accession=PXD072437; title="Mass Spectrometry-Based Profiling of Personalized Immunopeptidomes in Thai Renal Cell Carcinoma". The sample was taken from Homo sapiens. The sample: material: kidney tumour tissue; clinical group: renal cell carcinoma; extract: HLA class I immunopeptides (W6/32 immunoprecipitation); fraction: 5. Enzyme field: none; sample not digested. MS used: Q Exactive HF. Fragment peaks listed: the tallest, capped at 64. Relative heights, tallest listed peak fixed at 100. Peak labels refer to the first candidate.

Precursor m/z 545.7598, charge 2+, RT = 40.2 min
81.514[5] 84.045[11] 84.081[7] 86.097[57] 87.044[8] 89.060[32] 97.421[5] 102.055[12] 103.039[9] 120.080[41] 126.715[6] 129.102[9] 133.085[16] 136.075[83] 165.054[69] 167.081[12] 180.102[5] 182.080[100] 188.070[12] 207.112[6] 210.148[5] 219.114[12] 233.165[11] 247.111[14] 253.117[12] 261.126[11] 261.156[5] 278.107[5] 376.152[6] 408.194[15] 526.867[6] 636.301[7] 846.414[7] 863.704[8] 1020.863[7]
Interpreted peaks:
* 182.080 = y(1)+
* 253.117 = y(2)+
* 261.156 = b(2)+
* 408.194 = b(3)+
* 636.301 = b(5)+
* 233.165 = a(2)+
* 219.114 = int M[Oxidation]V-CO
* 247.111 = int M[Oxidation]V
* 261.126 = int LM[Oxidation]
* 376.152 = int M[Oxidation]VE
* 84.045 = imm. E-H2O
* 86.097 = imm. L/I
* 102.055 = imm. E
* 120.080 = imm. F
* 136.075 = imm. Y
First choice: FLM[Oxidation]VETTAY [almost certain]
Mods: oxidation on M3 | Monoisotopic mass: 1089.5052 Da | Precursor error: -0.2 ppm | Intensity explained: 63% | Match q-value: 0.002 | Species: Homo sapiens | Precursor neutral mass: 1089.505 Da | Residues whose order the peaks leave open: F1-L2, V4-E5